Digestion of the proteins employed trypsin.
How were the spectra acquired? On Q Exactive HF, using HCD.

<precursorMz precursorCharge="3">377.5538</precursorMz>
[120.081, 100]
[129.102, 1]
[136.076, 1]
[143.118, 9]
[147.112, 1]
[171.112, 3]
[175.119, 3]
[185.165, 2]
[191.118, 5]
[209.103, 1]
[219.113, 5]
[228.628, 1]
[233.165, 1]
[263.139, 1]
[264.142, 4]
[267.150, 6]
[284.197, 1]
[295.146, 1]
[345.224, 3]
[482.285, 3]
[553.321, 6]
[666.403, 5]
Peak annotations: 175.119: y1+ +R, 345.224: y3+ +GL, 482.285: y4+ +H, 553.321: y5+ +A, 666.403: y6+ +I, 295.146: b2+ +FF, 267.150: a2+, 143.118: int(AV-CO), 171.112: int(AV), 191.118: int(FA-CO), 209.103: int(AH), 219.113: int(FA), 284.197: int(AVI), 120.081: Imm-F
Sequence: FFAVIAHGLR
Reliability: 99%
Lower-ranked matches: none in contention
Modified residues: none | Elemental formula: C55H83N15O11 | Theoretical neutral mass: 1129.6396 Da | Precursor mass error: -0.1 ppm | Matched intensity: 92% | Cleavages seen: 6 of 9 | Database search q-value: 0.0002 | Observed mass: 1129.640 Da | Residues the ladder does not order: A3-V4, G8-L9